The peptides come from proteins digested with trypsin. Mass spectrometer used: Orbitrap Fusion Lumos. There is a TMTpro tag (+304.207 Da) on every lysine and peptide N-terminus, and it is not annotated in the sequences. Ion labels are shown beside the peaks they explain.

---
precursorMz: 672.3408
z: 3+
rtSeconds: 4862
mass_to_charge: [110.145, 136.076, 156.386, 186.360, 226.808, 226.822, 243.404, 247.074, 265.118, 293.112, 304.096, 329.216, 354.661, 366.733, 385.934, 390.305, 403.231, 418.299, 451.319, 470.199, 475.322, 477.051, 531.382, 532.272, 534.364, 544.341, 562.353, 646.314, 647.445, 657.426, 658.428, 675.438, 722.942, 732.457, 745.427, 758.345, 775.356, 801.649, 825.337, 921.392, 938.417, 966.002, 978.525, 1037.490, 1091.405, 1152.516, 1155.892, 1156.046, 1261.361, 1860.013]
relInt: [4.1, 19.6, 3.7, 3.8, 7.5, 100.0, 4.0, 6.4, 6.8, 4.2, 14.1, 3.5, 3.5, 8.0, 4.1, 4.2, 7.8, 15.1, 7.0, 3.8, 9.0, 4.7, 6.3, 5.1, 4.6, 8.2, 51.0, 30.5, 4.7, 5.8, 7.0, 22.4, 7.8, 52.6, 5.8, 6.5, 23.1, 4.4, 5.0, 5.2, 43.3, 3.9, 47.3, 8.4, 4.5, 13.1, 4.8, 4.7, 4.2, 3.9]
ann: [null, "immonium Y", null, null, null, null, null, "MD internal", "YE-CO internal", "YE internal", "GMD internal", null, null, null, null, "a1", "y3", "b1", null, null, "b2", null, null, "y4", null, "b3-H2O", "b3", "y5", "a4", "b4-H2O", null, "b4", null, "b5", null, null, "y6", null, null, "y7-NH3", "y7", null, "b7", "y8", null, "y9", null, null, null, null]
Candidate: IGSLGMDVYENERDL (confidence 0.99)
Precursor error: +0.2 ppm; Bonds covered: 12 of 14; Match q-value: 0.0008